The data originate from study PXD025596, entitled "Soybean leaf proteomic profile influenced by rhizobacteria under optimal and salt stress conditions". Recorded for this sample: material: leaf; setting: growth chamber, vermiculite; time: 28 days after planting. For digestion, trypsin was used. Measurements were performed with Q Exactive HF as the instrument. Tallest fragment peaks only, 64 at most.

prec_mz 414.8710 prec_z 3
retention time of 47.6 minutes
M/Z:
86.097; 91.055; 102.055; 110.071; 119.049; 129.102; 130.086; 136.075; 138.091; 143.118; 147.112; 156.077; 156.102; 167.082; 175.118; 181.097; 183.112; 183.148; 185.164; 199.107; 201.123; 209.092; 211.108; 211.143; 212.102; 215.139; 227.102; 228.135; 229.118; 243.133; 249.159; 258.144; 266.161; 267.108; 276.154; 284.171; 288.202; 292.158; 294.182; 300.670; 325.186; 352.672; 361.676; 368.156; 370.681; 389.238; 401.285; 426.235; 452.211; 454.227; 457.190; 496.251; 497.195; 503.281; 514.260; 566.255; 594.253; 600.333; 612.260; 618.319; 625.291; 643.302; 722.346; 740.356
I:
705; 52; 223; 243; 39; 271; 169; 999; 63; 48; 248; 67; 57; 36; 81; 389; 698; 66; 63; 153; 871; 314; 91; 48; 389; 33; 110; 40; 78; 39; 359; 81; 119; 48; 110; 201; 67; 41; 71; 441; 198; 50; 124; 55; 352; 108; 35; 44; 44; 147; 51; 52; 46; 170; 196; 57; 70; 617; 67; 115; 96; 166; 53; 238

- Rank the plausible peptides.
  EPLYPETEHK (confidence 99%)

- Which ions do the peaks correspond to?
  136.075: imm(Y)
86.097: imm(L/I)
370.681: y6++
209.092: b2-H2O+
129.102: y1-H2O+
147.112: y1+
110.071: imm(H)
740.356: y6+
102.055: a1+
284.171: y2+
514.260: y4+
130.086: y1-NH3+
643.302: y5+
199.107: a2+
361.676: y6-H2O++
266.161: y2-H2O+
227.102: b2+
625.291: y5-H2O+
594.253: internal PETEH
183.148: internal PL-CO
368.156: internal TEH
722.346: y6-H2O+
496.251: y4-H2O+
457.190: internal PETE
211.143: internal PL
267.108: internal EH
497.195: internal ETEH
452.211: y7++